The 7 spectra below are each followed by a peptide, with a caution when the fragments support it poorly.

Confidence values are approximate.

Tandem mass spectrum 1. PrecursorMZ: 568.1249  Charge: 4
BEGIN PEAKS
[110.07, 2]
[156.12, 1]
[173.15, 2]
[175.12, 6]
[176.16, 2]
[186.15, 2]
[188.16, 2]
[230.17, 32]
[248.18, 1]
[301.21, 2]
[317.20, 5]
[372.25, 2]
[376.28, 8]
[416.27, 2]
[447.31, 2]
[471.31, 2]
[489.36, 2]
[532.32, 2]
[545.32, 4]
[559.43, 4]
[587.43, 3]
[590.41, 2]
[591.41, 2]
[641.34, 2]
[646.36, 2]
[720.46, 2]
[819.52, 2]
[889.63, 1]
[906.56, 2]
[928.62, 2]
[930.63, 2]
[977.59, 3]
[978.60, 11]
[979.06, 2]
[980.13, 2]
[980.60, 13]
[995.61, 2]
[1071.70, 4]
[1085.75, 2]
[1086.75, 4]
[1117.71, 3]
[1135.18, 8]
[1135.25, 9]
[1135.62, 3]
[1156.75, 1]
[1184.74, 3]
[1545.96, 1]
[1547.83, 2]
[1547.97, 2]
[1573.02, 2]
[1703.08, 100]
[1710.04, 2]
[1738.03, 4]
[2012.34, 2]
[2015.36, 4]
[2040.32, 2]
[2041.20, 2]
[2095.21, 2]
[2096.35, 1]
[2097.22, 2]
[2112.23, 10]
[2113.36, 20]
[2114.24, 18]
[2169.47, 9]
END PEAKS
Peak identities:
y1 +K(+229.16): 376.28
y4 +VGK(+229.16): 889.63
y6 +PV: 1085.75
b1 +(+229.16)-A: 301.21
b2 +A: 372.25
b3 +V: 471.31
b7: 1184.74
a7: 1156.75
precursor++: 1135.25
cleaved tag: 230.17
Hits:
- (+229.16)-AAVAGK(+229.16)K(+100.02)PVVGK(+229.16)K(+229.16) | 35%

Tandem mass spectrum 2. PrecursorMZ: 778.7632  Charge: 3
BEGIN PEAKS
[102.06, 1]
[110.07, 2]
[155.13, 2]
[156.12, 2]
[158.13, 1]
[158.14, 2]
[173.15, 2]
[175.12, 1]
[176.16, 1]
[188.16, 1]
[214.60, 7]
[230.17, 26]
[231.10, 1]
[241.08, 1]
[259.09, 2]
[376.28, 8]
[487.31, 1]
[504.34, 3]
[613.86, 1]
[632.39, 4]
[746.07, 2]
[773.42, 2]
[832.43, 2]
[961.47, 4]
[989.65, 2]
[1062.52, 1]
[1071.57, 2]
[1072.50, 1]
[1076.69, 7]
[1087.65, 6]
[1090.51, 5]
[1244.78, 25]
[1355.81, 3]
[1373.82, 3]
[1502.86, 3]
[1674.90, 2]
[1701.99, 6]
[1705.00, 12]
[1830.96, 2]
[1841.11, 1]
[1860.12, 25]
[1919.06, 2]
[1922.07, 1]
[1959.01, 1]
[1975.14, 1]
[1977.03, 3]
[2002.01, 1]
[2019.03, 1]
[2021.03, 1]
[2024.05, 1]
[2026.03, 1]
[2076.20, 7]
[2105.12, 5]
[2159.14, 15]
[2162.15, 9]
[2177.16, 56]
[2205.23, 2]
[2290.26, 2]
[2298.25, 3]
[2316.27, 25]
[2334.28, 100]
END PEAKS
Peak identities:
y1 +K(+229.16): 376.28
y2 +Q: 504.34
y3 +Q: 632.39
y4 +K(+229.16): 989.65
y5 +S: 1076.69
y7 +PA: 1244.78
y8 +E: 1373.82
y9 +E: 1502.86
y10 +K(+229.16): 1860.12
y11 +D: 1975.14
y12 +T: 2076.20
y13 +E: 2205.23
b2 +EE: 259.09
b5 +TDK(+229.16): 832.43
b6 +E: 961.47
b7 +E: 1090.51
b12: 1830.96
b13 +Q: 1959.01
y2-NH3: 487.31
y8-H2O: 1355.81
b2-H2O: 241.08
b7-H2O: 1072.50
a1: 102.06
a2: 231.10
a7: 1062.52
precursor: 2334.28
cleaved tag: 230.17
Hits:
- EETDK(+229.16)EEPASK(+229.16)QQK(+229.16) | 99%
Calculated monoisotopic mass: 2333.2683 Da | Explained intensity: 57% | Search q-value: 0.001

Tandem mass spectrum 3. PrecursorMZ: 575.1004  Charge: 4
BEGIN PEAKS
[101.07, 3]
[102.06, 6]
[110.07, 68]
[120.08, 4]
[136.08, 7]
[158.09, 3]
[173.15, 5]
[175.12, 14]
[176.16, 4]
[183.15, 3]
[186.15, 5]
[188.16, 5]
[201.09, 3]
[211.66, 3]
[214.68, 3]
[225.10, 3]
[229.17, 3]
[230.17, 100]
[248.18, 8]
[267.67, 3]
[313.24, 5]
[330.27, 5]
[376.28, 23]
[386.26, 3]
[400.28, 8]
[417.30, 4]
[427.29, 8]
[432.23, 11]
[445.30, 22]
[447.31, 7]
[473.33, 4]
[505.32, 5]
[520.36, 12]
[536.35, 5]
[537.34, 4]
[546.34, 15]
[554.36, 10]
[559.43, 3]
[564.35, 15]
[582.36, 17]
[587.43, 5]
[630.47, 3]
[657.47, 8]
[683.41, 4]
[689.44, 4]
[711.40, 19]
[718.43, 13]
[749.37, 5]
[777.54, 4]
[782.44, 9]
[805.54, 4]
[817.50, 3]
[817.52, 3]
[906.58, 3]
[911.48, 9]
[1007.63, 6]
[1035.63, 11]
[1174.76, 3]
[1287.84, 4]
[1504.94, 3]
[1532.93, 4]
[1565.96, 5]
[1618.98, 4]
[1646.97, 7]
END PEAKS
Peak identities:
y1 +K(+229.16): 376.28
y2 +E: 505.32
y4 +LA: 689.44
y5 +Q: 817.50
y6 +K(+229.16): 1174.76
y7 +L: 1287.84
b2 +K(+229.16)S: 445.30
b3 +H: 582.36
b4 +E: 711.40
b5 +A: 782.44
b6 +E: 911.48
b2-H2O: 427.29
b3-H2O: 564.35
a1: 330.27
a2: 417.30
a3: 554.36
a4: 683.41
immonium Q: 101.07
immonium E: 102.06
immonium H: 110.07
cleaved tag: 230.17
Hits:
- K(+229.16)SHEAEVLK(+229.16)QLAEK(+229.16) | 95%
Calculated monoisotopic mass: 2296.3723 Da | Explained intensity: 59% | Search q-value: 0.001

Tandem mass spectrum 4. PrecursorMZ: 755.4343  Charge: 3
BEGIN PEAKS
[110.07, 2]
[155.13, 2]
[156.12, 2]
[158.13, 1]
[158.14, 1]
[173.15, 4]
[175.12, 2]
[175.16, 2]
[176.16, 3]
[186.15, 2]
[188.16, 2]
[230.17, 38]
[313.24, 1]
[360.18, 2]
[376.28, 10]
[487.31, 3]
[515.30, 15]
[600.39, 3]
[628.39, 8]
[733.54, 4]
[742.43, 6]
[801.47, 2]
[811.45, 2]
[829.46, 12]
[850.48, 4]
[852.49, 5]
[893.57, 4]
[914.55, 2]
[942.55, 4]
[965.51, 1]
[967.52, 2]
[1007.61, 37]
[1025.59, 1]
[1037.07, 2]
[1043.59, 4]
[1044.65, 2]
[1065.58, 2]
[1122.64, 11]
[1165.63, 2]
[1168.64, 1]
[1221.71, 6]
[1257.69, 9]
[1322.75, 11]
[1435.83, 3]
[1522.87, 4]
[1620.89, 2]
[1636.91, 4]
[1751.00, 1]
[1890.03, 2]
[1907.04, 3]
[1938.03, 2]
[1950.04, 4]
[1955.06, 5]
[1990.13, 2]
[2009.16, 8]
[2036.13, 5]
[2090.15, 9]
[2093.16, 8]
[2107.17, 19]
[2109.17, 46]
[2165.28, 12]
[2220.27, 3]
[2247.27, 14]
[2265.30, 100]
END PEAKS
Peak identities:
y1 +K(+229.16): 376.28
y2 +K(+229.16): 733.54
y3 +C(+57.02): 893.57
y4 +N: 1007.61
y5 +D: 1122.64
y6 +V: 1221.71
y7 +T: 1322.75
y8 +I: 1435.83
y9 +S: 1522.87
y10 +N: 1636.91
b2 +(+229.16)-GK(+100.02): 515.30
b3 +I: 628.39
b4 +N: 742.43
b5 +S: 829.46
b6 +I: 942.55
b7 +T: 1043.59
b9 +VD: 1257.69
b5-H2O: 811.45
b7-H2O: 1025.59
a2: 487.31
a3: 600.39
a5: 801.47
a6: 914.55
cleaved tag: 230.17
Hits:
- (+229.16)-GK(+100.02)INSITVDNC(+57.02)K(+229.16)K(+229.16) | 90%
Calculated monoisotopic mass: 2263.2815 Da | Explained intensity: 41% | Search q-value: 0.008

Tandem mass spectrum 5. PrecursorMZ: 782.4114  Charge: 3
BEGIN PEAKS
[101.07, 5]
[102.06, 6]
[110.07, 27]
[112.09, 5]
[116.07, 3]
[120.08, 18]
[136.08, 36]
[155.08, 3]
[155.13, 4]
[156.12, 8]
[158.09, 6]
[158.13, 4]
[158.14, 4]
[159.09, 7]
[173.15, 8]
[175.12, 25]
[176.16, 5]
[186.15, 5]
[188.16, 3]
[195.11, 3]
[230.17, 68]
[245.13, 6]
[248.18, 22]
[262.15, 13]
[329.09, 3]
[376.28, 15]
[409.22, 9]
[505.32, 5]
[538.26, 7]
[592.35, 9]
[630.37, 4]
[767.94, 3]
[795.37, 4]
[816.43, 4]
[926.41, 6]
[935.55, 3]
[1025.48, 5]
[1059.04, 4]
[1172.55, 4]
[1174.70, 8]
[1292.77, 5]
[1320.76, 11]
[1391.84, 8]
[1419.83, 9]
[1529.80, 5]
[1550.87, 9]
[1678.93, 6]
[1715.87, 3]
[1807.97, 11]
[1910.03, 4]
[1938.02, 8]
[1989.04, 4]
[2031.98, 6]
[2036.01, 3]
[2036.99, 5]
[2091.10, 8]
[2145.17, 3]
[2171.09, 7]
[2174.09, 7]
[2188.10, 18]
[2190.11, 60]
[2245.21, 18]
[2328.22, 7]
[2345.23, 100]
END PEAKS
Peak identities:
y1 +R: 175.12
y2 +S: 262.15
y3 +F: 409.22
y4 +E: 538.26
y6 +QE: 795.37
y7 +M: 926.41
y8 +V: 1025.48
y9 +F: 1172.55
y10 +K(+229.16): 1529.80
y12 +GE: 1715.87
b3 +(+229.16)-TAK(+100.02): 630.37
b5 +GE: 816.43
b7 +K(+229.16)F: 1320.76
b8 +V: 1419.83
b9 +M: 1550.87
b10 +Q: 1678.93
b11 +E: 1807.97
y1-NH3: 158.09
y2-NH3: 245.13
a7: 1292.77
a8: 1391.84
precursor: 2345.23
immonium Q: 101.07
immonium E: 102.06
immonium R-NH3: 112.09
immonium F: 120.08
cleaved tag: 230.17
Hits:
- (+229.16)-TAK(+100.02)GEK(+229.16)FVMQEEFSR | 90%
Calculated monoisotopic mass: 2344.2139 Da | Explained intensity: 51% | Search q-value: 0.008

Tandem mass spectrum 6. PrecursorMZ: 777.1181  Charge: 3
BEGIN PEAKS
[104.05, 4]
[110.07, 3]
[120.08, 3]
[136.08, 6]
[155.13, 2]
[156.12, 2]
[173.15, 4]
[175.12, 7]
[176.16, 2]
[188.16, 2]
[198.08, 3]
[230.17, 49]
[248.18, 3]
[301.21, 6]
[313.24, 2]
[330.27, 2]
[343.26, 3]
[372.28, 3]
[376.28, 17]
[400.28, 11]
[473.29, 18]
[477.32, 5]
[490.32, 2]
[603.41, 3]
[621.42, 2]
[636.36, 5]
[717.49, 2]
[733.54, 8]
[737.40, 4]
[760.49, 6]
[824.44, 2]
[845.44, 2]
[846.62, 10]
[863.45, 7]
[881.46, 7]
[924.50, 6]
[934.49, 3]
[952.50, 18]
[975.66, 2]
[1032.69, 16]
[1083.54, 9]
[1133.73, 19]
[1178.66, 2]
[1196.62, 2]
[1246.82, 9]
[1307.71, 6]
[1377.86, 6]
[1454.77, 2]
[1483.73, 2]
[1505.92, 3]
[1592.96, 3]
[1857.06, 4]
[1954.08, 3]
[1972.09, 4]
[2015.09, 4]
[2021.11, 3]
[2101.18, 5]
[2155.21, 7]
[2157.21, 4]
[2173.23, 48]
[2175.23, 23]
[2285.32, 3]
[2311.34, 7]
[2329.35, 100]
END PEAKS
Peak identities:
y1 +K(+229.16): 376.28
y2 +K(+229.16): 733.54
y3 +L: 846.62
y4 +E: 975.66
y5 +G: 1032.69
y6 +T: 1133.73
y7 +L: 1246.82
y8 +M: 1377.86
y10 +GA: 1505.92
y11 +S: 1592.96
y13 +YT: 1857.06
y14 +D: 1972.09
b2 +K(+229.16)D: 473.29
b3 +Y: 636.36
b4 +T: 737.40
b5 +S: 824.44
b6 +G: 881.46
b7 +A: 952.50
b8 +M: 1083.54
b9 +L: 1196.62
b12 +TGE: 1483.73
b14 +LK(+229.16): 1954.08
b6-H2O: 863.45
b7-H2O: 934.49
a1: 330.27
a7: 924.50
precursor: 2329.35
immonium M: 104.05
immonium Y: 136.08
cleaved tag: 230.17
Hits:
- K(+229.16)DYTSGAMLTGELK(+229.16)K(+229.16) | 75%
- (+229.16)-KDYTSGAMLTGELK(+229.16)K(+229.16) | 20%
Same sequence; the site is what is uncertain.

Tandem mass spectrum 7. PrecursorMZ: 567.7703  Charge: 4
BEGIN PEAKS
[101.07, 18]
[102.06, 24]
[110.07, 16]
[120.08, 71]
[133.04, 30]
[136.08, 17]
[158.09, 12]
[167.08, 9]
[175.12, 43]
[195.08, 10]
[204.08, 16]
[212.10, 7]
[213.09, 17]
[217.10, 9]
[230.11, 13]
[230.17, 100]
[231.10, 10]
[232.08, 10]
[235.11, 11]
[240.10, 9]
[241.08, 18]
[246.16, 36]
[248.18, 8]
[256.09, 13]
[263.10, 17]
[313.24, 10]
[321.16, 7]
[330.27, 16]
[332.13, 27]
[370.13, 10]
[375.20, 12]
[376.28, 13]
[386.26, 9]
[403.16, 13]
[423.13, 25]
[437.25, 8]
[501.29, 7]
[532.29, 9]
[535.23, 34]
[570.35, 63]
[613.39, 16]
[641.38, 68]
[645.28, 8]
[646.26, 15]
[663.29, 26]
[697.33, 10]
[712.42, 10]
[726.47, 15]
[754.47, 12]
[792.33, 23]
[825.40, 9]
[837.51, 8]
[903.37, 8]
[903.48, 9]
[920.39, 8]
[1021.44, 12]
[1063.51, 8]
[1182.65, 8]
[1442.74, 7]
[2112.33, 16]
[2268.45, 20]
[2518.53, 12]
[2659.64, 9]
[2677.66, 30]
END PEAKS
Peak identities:
y1 +R: 175.12
y2 +A: 246.16
y3 +E: 375.20
y4 +C(+57.02): 535.23
y5 +Q: 663.29
y6 +E: 792.33
y7 +Q: 920.39
y8 +T: 1021.44
b2 +FD: 263.10
b3 +C(+57.02): 423.13
b7: 1063.51
y1-NH3: 158.09
y5-H2O: 645.28
y5-NH3: 646.26
y7-NH3: 903.37
a2: 235.11
PDK(+229.16) internal: 570.35
APDK(+229.16) internal: 641.38
PDK(+229.16)AI internal: 754.47
immonium Q: 101.07
immonium E: 102.06
immonium F: 120.08
immonium C(cam): 133.04
cleaved tag: 230.17
Hits:
- FDC(+57.02)APDK(+229.16)AITQEQC(+57.02)EAR | 99%
Calculated monoisotopic mass: 2267.0514 Da | Explained intensity: 58% | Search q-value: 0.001

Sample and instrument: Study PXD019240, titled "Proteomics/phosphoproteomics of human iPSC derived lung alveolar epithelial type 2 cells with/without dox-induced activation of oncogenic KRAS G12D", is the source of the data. Species of origin: Homo sapiens. Enzyme used for proteolysis: trypsin. Mass spectrometer: Q Exactive HF-X. Multiply charged fragments may be listed at their singly charged m/z, since the data were charge-deconvoluted.